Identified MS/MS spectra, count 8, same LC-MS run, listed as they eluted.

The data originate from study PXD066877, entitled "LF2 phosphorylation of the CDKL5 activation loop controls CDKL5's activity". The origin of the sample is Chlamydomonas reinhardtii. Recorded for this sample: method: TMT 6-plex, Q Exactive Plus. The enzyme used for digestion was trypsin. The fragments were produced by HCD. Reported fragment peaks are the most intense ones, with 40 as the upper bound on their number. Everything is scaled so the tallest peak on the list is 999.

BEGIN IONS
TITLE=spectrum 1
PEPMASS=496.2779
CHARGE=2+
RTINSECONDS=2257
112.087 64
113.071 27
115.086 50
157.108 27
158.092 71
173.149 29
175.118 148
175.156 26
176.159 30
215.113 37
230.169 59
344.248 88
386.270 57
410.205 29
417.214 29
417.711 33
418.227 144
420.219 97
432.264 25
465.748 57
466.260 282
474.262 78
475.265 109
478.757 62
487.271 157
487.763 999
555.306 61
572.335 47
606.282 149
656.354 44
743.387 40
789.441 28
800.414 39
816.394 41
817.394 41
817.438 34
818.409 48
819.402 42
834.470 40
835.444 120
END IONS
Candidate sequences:
1. [TMT6plex]-RGETSGR: 85%
Modifications: a TMT 6/10/11-plex tag on the N-terminus
Peak annotations: prec-NH3++ (487.76); prec-H2O++ (487.27); y6 (606.28); y1 (175.12); y4 (420.22); y1-NH3 (158.09); immonium R-NH3 (112.09); b3-NH3 (555.31); tag ion (230.17); b1 (386.27); b3 (572.34); b4-NH3 (656.35); b5-NH3 (743.39); b6-NH3 (800.41); y2-NH3 (215.11); b6 (817.44); a6 (789.44); y1-H2O (157.11)

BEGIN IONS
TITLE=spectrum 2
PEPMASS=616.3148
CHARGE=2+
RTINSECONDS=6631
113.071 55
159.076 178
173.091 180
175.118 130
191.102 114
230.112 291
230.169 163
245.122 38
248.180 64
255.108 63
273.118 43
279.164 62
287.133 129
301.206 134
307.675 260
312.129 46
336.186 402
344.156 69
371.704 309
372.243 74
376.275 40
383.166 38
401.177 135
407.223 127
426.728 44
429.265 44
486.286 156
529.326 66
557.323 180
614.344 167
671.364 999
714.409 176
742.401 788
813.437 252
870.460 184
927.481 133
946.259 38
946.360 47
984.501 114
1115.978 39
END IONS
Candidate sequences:
1. [TMT6plex]-AAGGAGGAAGGGGTA: 99%
Modifications: a TMT 6/10/11-plex tag on the N-terminus
Peak annotations: b7 (671.36); b8 (742.40); y3-H2O (230.11); b9 (813.44); b10 (870.46); b5 (557.32); y2-H2O (173.09); int GT (159.08); a8 (714.41); b6 (614.34); tag ion (230.17); b4 (486.29); y6-H2O (401.18); b1 (301.21); b11 (927.48); y4-H2O (287.13); y2 (191.10); b12 (984.50); b2 (372.24); y5-H2O (344.16); a5 (529.33); b3 (429.27); int GGGT (273.12)

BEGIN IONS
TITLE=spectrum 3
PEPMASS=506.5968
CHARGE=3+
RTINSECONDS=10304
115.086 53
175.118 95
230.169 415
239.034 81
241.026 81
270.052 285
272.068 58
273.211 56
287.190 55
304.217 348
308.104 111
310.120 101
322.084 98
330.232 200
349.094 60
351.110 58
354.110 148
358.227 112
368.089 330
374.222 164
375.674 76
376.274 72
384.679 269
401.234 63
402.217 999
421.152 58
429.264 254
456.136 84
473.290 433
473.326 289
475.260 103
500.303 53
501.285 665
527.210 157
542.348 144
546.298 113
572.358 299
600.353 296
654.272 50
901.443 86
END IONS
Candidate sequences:
1. [TMT6plex]-QALEDDAAATQR: 90%
Modifications: a TMT 6/10/11-plex tag on the N-terminus
Peak annotations: tag ion (230.17); b2 (429.26); a1 (330.23); b3 (542.35); y5 (546.30); b1 (358.23); y4 (475.26); y1 (175.12); b6 (901.44)

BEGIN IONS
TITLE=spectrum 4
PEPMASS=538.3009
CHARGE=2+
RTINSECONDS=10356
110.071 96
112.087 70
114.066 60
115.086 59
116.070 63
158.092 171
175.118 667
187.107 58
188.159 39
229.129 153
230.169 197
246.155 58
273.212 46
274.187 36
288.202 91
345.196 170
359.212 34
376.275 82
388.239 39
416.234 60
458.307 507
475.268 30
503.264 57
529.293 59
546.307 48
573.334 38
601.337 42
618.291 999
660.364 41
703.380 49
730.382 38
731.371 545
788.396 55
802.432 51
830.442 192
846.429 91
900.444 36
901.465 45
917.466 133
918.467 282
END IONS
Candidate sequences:
1. [TMT6plex]-DASDLVAR: 99%
Modifications: a TMT 6/10/11-plex tag on the N-terminus
Peak annotations: b4 (618.29); y1 (175.12); b5 (731.37); y4 (458.31); tag ion (230.17); b6 (830.44); y1-NH3 (158.09); b1 (345.20); y2-NH3 (229.13); immonium R-NH3 (112.09); b2 (416.23); prec-H2O++ (529.29); y2 (246.16); b3 (503.26); a5 (703.38); y6 (660.36); a2 (388.24); y5 (573.33); a3 (475.27)

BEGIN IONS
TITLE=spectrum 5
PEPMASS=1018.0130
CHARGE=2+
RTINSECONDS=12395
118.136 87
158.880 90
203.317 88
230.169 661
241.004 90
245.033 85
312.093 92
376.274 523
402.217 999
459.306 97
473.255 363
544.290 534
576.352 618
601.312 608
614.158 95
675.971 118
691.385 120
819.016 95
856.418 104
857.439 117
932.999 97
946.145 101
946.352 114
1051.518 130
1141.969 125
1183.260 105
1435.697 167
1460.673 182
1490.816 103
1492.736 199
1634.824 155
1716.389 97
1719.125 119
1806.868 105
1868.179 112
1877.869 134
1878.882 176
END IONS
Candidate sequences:
1. [TMT6plex]-GDAAGPGTGASAAMDAEK[TMT6plex]: 90%
Modifications: a TMT 6/10/11-plex tag on the N-terminus and a TMT 6/10/11-plex tag on K18
Peak annotations: b2 (402.22); tag ion (230.17); y3 (576.35); b5 (601.31); b4 (544.29); y1 (376.27); b3 (473.26); y8 (1051.52); y4 (691.39)

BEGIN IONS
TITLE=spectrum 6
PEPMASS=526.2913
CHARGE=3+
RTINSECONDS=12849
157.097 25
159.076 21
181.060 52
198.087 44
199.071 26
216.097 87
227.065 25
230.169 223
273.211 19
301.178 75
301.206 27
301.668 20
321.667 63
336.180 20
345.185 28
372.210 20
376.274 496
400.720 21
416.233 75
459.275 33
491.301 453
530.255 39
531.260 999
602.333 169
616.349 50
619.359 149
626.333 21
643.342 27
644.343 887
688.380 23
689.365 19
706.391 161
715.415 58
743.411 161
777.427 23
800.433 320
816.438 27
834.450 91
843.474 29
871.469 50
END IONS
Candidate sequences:
1. [TMT6plex]-ADDLVGASQDK[TMT6plex]: 99%
Modifications: a TMT 6/10/11-plex tag on the N-terminus and a TMT 6/10/11-plex tag on K11
Peak annotations: b3 (531.26); b4 (644.34); y1 (376.27); y2 (491.30); b6 (800.43); tag ion (230.17); y3-NH3 (602.33); y4 (706.39); b5 (743.41); y3 (619.36); y6 (834.45); int SQ (216.10); y3-H2O++ (301.18); b2 (416.23); a5 (715.42); a4 (616.35); b7 (871.47); int SQ-H2O (198.09); a7 (843.47); y4-NH3++ (345.19); b1 (301.21); y6-H2O (816.44); int VG (157.10); y5 (777.43); y4-H2O (688.38); b4-H2O (626.33); int AS (159.08); y3-NH3++ (301.67); a1 (273.21); y4-NH3 (689.37)

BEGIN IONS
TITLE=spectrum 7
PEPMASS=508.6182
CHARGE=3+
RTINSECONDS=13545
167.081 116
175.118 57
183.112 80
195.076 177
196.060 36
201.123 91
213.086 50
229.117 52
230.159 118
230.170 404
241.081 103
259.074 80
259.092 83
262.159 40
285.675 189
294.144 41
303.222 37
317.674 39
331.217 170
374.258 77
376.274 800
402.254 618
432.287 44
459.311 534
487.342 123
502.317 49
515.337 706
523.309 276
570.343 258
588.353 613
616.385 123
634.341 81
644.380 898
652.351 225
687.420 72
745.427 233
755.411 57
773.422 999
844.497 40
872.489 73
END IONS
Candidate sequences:
1. [TMT6plex]-TAIEEVEM[Oxidation]K[TMT6plex]: 99%
Modifications: a TMT 6/10/11-plex tag on the N-terminus, oxidation on M8 and a TMT 6/10/11-plex tag on K9
Peak annotations: b5 (773.42); b4 (644.38); y1 (376.27); b3 (515.34); b2 (402.25); y3-CH4SO (588.35); y2-CH4SO (459.31); tag ion (230.17); y2 (523.31); a5 (745.43); y3 (652.35); b1 (331.22); a3 (487.34); a4 (616.39); y2-CH4SO++ (230.16); int EE-H2O (241.08); int EV-CO (201.12); int EE (259.09); y3-H2O (634.34); a2 (374.26); b6 (872.49); y4-CH4SO (687.42); b5-H2O (755.41); int EV (229.12); y2++ (262.16); a6 (844.50); y3-H2O++ (317.67); a1 (303.22)

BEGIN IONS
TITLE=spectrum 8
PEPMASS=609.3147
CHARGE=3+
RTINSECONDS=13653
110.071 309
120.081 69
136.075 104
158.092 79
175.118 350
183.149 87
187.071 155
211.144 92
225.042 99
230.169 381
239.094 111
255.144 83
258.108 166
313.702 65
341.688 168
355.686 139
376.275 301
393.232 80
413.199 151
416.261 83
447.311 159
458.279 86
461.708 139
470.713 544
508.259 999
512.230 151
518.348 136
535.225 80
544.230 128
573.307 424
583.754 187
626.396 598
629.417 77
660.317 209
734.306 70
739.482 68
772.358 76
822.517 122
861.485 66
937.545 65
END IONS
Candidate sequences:
1. [TMT6plex]-VEDHDDM[Oxidation]LPILQR: 99%
Modifications: a TMT 6/10/11-plex tag on the N-terminus and oxidation on M7
Peak annotations: y5 (626.40); b6++ (470.71); b3 (573.31); tag ion (230.17); y1 (175.12); immonium H (110.07); b5++ (413.20); b4++ (355.69); b6-H2O++ (461.71); b7++ (544.23); y7-CH4SO (822.52); int LP (211.14); int LP-CO (183.15); b2 (458.28); y3 (416.26); b7-H2O++ (535.23); y1-NH3 (158.09); y6 (739.48); y8-CH4SO (937.55); y5++ (313.70)